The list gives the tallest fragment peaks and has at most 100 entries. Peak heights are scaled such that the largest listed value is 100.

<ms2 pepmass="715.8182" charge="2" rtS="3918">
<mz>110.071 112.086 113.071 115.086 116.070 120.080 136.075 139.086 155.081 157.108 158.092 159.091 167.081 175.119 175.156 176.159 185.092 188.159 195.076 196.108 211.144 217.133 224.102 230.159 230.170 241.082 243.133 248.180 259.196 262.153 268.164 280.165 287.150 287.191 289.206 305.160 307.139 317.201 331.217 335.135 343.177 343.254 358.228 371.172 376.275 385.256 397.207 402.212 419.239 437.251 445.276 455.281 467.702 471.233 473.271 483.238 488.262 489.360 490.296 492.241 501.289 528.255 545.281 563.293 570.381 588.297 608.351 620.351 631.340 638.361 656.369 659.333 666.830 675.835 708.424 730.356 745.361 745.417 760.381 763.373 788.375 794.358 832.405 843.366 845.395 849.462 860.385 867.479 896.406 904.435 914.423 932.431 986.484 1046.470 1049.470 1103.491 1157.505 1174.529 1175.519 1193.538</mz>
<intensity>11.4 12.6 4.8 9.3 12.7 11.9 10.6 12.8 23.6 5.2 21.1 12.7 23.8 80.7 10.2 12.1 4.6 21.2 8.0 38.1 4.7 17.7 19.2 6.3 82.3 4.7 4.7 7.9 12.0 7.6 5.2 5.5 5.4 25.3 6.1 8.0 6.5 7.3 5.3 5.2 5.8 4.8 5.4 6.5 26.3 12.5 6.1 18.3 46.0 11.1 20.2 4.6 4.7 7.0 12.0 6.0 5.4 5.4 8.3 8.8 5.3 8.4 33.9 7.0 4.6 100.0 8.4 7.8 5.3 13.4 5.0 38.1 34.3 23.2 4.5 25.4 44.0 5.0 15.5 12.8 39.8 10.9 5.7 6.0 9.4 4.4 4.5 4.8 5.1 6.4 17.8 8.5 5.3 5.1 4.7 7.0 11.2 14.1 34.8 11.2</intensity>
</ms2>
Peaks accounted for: 112.086 Imm-R-17, 120.080 Imm-F, 157.108 y_1-18, 158.092 y_1-17, 159.091 Imm-W, 175.119 y_1, 230.170 tag ion, 259.196 a_1, 287.191 b_1, 305.160 y_2-17, 402.212 y_3-17, 419.239 y_3, 445.276 a_2, 473.271 b_2, 488.262 y_4-98, 545.281 y_5-98, 588.297 b_3, 631.340 a_4, 659.333 b_4, 666.830 precursor-98(2+), 745.361 y_7-98, 760.381 a_5, 788.375 b_5, 845.395 b_6, 860.385 y_8-98, 914.423 b_7-98, 1046.470 y_9-98
Likeliest peptide: [TMT6plex]-GWDAEGS[Phospho]PFR
ID confidence: secure
Alternatives: none
Modified residues: a TMT 6/10/11-plex tag on the N-terminus and phosphorylation on S7; Chemical formula: C58[13C]4H89N15[15N]O21P; Monoisotopic mass: 1429.6230 Da; Intensity explained: 50%; Cleavages seen: 8 of 9; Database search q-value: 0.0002; From protein: NudC domain-containing protein 3 (NUDCD3, Q8IVD9); Precursor neutral mass: 1429.622 Da; Stretches of unproven order: P8-F9

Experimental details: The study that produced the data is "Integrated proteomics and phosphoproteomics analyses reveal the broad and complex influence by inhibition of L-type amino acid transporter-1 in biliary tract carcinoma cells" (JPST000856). Sample from Homo sapiens. Sample conditions: strain: KKU-100; material: biliary tract cancer cells; extract: IMAC phosphopeptide enrichment. The digestion used trypsin. Note that the instrument was Q Exactive.